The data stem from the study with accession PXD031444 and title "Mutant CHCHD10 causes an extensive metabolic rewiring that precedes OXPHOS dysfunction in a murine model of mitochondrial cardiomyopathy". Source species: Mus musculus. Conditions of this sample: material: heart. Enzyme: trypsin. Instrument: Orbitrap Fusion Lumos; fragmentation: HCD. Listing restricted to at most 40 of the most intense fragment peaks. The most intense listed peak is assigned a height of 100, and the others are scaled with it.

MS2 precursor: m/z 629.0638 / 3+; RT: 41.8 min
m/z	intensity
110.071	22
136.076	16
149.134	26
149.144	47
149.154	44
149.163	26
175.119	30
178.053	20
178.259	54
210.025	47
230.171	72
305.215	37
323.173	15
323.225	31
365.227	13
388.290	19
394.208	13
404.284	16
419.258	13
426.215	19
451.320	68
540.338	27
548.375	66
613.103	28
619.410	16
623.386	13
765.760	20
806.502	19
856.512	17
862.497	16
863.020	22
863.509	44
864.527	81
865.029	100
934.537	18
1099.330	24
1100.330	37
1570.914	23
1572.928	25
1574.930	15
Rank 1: (tmtpro)-NLK(tmtpro)DLNQK(tmtpro)
ID confidence: 90%
Mods: a TMTpro tag on the N-terminus, a TMTpro tag on K3 and a TMTpro tag on K8
Calculated monoisotopic mass: 1884.1614 Da
Bond coverage: 3 of 7
Organism: Mus musculus
Measured neutral mass: 1884.170 Da
Stretches of unproven order: L2-D4, L5-Q7
Peak annotations:
110.071	22	n/a
136.076	16	n/a
149.134	26	n/a
149.144	47	n/a
149.154	44	n/a
149.163	26	n/a
175.119	30	n/a
178.053	20	n/a
178.259	54	n/a
210.025	47	n/a
230.171	72	n/a
305.215	37	tag ion
323.173	15	n/a
323.225	31	n/a
365.227	13	n/a
388.290	19	n/a
394.208	13	n/a
404.284	16	n/a
419.258	13	b(1)
426.215	19	n/a
451.320	68	y(1)
540.338	27	b(4)^2+
548.375	66	n/a
613.103	28	n/a
619.410	16	n/a
623.386	13	precursor-NH3^3+
765.760	20	n/a
806.502	19	y(4)
856.512	17	n/a
862.497	16	n/a
863.020	22	n/a
863.509	44	n/a
864.527	81	n/a
865.029	100	n/a
934.537	18	n/a
1099.330	24	n/a
1100.330	37	n/a
1570.914	23	n/a
1572.928	25	n/a
1574.930	15	n/a